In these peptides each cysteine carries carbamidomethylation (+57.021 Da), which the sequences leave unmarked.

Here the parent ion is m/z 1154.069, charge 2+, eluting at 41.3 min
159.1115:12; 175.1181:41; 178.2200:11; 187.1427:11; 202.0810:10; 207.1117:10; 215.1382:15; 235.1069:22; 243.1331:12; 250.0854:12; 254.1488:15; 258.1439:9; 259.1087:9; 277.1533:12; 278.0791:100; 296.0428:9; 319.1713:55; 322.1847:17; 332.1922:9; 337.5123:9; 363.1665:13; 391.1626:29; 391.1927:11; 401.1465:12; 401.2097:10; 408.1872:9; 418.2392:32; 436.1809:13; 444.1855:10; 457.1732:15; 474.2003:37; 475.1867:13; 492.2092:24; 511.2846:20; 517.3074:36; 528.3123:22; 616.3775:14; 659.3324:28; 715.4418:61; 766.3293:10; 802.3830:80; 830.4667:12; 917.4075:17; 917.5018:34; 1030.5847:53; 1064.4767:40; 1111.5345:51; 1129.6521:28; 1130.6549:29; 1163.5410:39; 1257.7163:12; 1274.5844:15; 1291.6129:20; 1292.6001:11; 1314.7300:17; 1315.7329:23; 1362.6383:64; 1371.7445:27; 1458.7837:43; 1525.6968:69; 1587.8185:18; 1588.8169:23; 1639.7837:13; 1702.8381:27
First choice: M(diox)NITLDESGGQVLSDVVVVGSR
Match confidence: highly likely, 85%
Other possibilities: other, less likely, 15%
Mods: dioxidation on M1
Theoretical neutral mass: 2306.1424 Da
Matched intensity: 54%
From protein: TonB-dependent receptor (Fjoh_2466, A5FH32)
Order taken from the database: M1-N2, G20-S21
Matched peaks: y(1) (175.1181), y(3) (319.1713), y(4) (418.2392), y(5) (517.3074), y(6) (616.3775), y(7) (715.4418), y(8) (830.4667), y(9) (917.5018), y(10) (1030.5847), y(11) (1129.6521), y(12) (1257.7163), y(13) (1314.7300), y(14) (1371.7445), y(15) (1458.7837), y(16) (1587.8185), y(17) (1702.8381), b(2) (278.0791), b(3) (391.1626), b(4) (492.2092), y(4)-17 (401.2097), b(4)-18 (474.2003), b(4)-17 (475.1867), a(2) (250.0854), a(3) (363.1665), int(IT-28) (187.1427), int(SGG) (202.0810), int(IT) (215.1382), y(11) isotope (1130.6549), y(13) isotope (1315.7329), y(16) isotope (1588.8169)

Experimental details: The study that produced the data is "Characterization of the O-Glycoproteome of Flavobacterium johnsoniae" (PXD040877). This one is from Flavobacterium johnsoniae UW101. Recorded for this sample: strain: UW101; material: soluble fraction; extract: SDS-PAGE gel bands, trypsin digest. Enzyme used for proteolysis: trypsin. Analysis was carried out on Orbitrap Fusion Lumos.